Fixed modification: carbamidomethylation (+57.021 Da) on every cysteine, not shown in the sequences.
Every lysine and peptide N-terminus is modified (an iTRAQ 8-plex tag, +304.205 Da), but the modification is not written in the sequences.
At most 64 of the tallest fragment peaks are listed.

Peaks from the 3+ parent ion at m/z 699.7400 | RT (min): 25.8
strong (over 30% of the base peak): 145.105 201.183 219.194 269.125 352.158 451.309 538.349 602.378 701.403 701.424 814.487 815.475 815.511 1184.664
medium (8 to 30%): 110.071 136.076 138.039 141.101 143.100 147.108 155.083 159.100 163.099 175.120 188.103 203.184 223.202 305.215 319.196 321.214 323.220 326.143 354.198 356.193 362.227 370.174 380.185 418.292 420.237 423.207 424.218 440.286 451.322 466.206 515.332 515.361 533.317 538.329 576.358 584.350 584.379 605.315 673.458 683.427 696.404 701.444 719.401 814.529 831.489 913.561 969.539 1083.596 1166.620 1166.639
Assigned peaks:
451.322: y1
538.349: y2
701.403: y3
814.487: y4
913.561: y5
602.378: b3
701.444: b4
815.475: b5
1083.596: b8
1184.664: b9
584.379: b3-H2O
683.427: b4-H2O
1166.639: b9-H2O
136.076: Y immonium
Best candidate: PLSVNPGNTVLYSK
Posterior probability: 98%
Molecular formula: C81[13C]14H157N23[15N]2O27
Error: -5.2 ppm
Matched intensity: 31%
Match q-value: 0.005
Order taken from the database: P1-S3, P6-N8

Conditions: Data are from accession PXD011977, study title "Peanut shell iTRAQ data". The analysed material came from Arachis hypogaea. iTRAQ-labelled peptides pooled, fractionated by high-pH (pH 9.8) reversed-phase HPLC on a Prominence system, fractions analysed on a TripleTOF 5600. Digested with trypsin. Spectrometer: TripleTOF 5600.